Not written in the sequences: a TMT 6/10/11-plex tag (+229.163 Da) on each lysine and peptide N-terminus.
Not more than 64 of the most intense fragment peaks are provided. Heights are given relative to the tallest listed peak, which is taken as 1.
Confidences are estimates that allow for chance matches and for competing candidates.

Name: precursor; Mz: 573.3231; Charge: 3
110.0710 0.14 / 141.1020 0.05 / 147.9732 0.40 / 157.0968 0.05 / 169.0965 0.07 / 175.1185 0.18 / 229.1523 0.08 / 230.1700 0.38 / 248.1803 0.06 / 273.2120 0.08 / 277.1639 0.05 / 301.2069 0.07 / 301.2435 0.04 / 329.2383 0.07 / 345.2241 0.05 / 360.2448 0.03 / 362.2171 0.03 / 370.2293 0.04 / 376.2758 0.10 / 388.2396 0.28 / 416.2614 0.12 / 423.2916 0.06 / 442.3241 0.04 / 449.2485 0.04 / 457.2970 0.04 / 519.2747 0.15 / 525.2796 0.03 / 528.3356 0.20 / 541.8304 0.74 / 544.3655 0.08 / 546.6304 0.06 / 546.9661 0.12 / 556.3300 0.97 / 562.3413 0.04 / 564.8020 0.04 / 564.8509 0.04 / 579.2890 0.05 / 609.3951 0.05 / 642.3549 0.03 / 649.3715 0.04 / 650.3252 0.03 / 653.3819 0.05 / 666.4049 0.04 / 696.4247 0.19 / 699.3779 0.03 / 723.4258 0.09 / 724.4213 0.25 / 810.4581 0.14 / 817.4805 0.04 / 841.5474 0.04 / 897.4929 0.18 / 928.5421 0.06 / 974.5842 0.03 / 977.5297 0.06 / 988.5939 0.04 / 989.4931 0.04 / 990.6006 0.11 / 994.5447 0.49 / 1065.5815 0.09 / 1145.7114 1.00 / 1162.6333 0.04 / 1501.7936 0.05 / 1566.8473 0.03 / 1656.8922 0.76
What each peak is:
175.1185 → y1
345.2241 → y3
416.2614 → y4
277.1639 → y5++
666.4049 → y6
723.4258 → y7
362.2171 → y7++
810.4581 → y8
897.4929 → y9
449.2485 → y9++
994.5447 → y10
1065.5815 → y11
1162.6333 → y12
301.2069 → b1
388.2396 → b2
556.3300 → b4
653.3819 → b5
724.4213 → b6
649.3715 → y6-NH3
370.2293 → b2-H2O
977.5297 → b9-H2O
273.2120 → a1
360.2448 → a2
457.2970 → a3
528.3356 → a4
696.4247 → a6
579.2890 → internal PSSGLH
110.0710 → imm. H
230.1700 → tag ion
Possible identities:
* ASPAPAPSSGLHAAVR (0.99)
Modified residues: only the fixed ones; Monoisotopic mass: 1716.9474 Da; Error: +0.0 ppm; Intensity explained: 49%; Protein: KIAA1522 (NHSL3, A0A8C0TBS1); Species: Canis lupus; Observed mass: 1716.947 Da; Order taken from the database: P3-A4, A14-V15

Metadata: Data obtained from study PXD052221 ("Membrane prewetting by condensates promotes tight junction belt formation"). Taxonomy: Canis lupus familiaris. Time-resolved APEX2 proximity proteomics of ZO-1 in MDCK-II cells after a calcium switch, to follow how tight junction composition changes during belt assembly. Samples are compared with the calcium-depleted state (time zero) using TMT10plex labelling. Recorded for this sample: strain: MDCK-II. Protease used: trypsin. Recorded on Orbitrap Fusion Lumos.